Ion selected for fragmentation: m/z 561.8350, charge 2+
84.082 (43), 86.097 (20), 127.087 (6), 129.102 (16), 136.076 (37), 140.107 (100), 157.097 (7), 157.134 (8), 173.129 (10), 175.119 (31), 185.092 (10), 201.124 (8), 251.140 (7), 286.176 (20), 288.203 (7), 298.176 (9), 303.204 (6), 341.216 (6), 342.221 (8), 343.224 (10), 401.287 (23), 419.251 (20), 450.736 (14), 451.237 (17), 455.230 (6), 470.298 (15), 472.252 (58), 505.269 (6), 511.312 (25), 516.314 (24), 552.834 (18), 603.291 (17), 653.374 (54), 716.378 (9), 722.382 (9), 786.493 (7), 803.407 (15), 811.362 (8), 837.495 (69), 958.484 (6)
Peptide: TK[+56.0262]K[+56.0262]HDLLR
Certainty: 90%
Modifications: propionylation on K2 and propionylation on K3 | Theoretical neutral mass: 1121.6557 Da | Error: -0.2 ppm | Intensity explained: 43% | Backbone bonds with an ion: 7 of 7 | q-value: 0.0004 | From protein: Transcriptional adapter 3 (TADA3, O75528) | Residues whose order the peaks leave open: none
Fragment annotation: imm L/I = 86.097, y1 = 175.119, b2 = 286.176, y2 = 288.203, y3 = 401.287, y6^2 = 419.251, b3 = 470.298, y7^2 = 511.312, y4 = 516.314, parent-H2O^2 = 552.834, y5 = 653.374, b5 = 722.382, y6 = 837.495

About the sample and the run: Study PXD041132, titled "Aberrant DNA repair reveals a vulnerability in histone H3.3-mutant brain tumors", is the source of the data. Taxon: Homo sapiens. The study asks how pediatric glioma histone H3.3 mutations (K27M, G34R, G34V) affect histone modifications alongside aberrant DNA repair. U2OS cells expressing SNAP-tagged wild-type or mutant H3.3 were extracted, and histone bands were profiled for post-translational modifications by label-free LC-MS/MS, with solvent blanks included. Experimental condition: strain: U2OS; material: cells (histone gel bands from total extract). The proteins were cleaved with trypsin. Acquisition: HCD on Q Exactive HF.